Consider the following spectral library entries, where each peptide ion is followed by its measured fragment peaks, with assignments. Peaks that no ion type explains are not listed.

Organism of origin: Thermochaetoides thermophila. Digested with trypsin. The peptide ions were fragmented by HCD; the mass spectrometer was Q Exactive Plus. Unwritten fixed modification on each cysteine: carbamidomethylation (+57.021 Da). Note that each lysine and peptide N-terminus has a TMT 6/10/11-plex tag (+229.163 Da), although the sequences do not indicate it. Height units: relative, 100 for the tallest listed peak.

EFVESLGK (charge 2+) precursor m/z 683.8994
120.08, 10 immonium F
230.17, 100 intact tag
331.22, 14 a1
359.21, 34 b1
376.27, 33 y1
433.30, 27 y2
478.29, 7 a2
506.28, 25 b2
546.38, 9 y3
577.35, 6 a3
605.35, 19 b3
633.42, 26 y4
674.90, 17 precursor-H2O^2
706.40, 5 a4
734.39, 30 b4
762.45, 24 y5
803.41, 6 b5-H2O
821.42, 19 b5
861.52, 23 y6
906.51, 4 a6
916.49, 6 b6-H2O
934.50, 24 b6
991.53, 6 b7
1008.60, 27 y7
Conf.: 99%